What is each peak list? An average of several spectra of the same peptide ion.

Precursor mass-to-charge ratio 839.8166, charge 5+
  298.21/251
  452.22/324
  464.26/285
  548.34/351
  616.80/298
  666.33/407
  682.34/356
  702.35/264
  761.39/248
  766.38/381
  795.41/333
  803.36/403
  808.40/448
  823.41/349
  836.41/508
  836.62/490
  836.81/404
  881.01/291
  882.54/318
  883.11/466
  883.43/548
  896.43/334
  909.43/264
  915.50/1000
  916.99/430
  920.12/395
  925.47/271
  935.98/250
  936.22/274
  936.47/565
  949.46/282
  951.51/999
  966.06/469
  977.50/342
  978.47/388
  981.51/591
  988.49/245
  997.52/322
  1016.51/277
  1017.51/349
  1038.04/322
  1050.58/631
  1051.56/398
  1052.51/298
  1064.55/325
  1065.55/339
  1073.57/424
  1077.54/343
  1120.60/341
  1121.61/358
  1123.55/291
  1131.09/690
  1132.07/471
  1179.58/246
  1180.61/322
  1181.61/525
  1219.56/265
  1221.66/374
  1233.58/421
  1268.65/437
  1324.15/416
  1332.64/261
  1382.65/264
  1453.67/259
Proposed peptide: QVIDDAAAHLSEVAQGDDVDAIEQAIKNVDKQTQDFAAR
Confidence in the match: high
PTMs: none | Chemical formula: C177H284N52O66 | Calculated mass: 4194.0465 Da | Bond coverage: 13 of 38 | Source protein: Chaperone protein HscA (hscA, P0A6Z1) | Taxon: Escherichia coli
Marked peaks:
  298.21/251 <unknown>
  452.22/324 <b9-H2O^2>
  464.26/285 <y4>
  548.34/351 <unknown>
  616.80/298 <b12-H2O^2>
  666.33/407 <b13-H2O^2>
  682.34/356 <unknown>
  702.35/264 <b14-NH3^2>
  761.39/248 <unknown>
  766.38/381 <b8-H2O>
  795.41/333 <unknown>
  803.36/403 <unknown>
  808.40/448 <y7>
  823.41/349 <unknown>
  836.41/508 <precursor-NH3^5>
  836.62/490 <precursor-NH3^5 M+1>
  836.81/404 <precursor-NH3^5 M+2>
  881.01/291 <unknown>
  882.54/318 <unknown>
  883.11/466 <y24^3>
  883.43/548 <unknown>
  896.43/334 <unknown>
  909.43/264 <b18-H2O^2>
  915.50/1000 <unknown>
  916.99/430 <y16^2>
  920.12/395 <unknown>
  925.47/271 <unknown>
  935.98/250 <unknown>
  936.22/274 <unknown>
  936.47/565 <y8>
  949.46/282 <y26^3>
  951.51/999 <unknown>
  966.06/469 <unknown>
  977.50/342 <unknown>
  978.47/388 <unknown>
  981.51/591 <y17^2>
  988.49/245 <unknown>
  997.52/322 <unknown>
  1016.51/277 <b10-H2O>
  1017.51/349 <b10-NH3>
  1038.04/322 <y18^2>
  1050.58/631 <unknown>
  1051.56/398 <unknown>
  1052.51/298 <unknown>
  1064.55/325 <y9>
  1065.55/339 <y9 M+1>
  1073.57/424 <y19^2>
  1077.54/343 <unknown>
  1120.60/341 <unknown>
  1121.61/358 <unknown>
  1123.55/291 <unknown>
  1131.09/690 <y20^2>
  1132.07/471 <unknown>
  1179.58/246 <y10>
  1180.61/322 <y21^2>
  1181.61/525 <unknown>
  1219.56/265 <unknown>
  1221.66/374 <unknown>
  1233.58/421 <b12-NH3>
  1268.65/437 <unknown>
  1324.15/416 <y24^2>
  1332.64/261 <b13-NH3>
  1382.65/264 <unknown>
  1453.67/259 <unknown>

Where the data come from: Species sampled: Escherichia coli. The technique used to fragment the peptides was HCD.